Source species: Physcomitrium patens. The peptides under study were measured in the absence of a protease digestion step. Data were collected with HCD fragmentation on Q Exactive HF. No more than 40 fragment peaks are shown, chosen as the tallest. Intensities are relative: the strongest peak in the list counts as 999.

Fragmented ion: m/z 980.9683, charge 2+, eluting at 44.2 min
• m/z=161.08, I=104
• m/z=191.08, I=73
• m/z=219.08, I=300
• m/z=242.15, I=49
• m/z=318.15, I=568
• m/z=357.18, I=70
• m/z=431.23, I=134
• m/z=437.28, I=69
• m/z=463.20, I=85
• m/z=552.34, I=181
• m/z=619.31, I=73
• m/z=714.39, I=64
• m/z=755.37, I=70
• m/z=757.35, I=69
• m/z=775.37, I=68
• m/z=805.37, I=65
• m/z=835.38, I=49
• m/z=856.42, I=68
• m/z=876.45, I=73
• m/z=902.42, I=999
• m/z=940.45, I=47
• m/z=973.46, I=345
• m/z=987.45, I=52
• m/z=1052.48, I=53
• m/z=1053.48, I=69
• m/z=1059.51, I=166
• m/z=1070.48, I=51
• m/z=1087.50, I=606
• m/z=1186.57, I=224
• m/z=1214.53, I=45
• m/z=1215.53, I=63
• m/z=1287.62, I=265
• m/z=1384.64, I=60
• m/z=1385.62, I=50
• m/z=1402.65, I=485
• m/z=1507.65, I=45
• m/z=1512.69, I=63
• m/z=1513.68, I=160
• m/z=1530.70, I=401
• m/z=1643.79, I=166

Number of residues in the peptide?
Its length is 18 residues.

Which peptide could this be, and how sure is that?
SMVIQDTVNAPGERISDE
ID confidence: 99%

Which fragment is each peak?
191.08 is a(2) | 219.08 is b(2) | 242.15 is internal IQ | 318.15 is b(3) | 357.18 is internal IQD | 431.23 is b(4) | 463.20 is y(4) | 619.31 is y(5) | 757.35 is b(7)-18 | 775.37 is b(7) | 805.37 is y(7) | 856.42 is b(8)-18 | 902.42 is y(8) | 973.46 is y(9) | 1059.51 is b(10) | 1070.48 is y(10)-17 | 1087.50 is y(10) | 1186.57 is y(11) | 1287.62 is y(12) | 1384.64 is y(13)-18 | 1385.62 is y(13)-17 | 1402.65 is y(13) | 1512.69 is y(14)-18 | 1513.68 is y(14)-17 | 1530.70 is y(14) | 1643.79 is y(15)

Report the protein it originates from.
Uncharacterized protein (LOC112285801, A9SSU4), residues 618 to 635.

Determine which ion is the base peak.
The signal at m/z 902.42 corresponds to y(8), namely the last 8 residues (PGERISDE), charge 1+.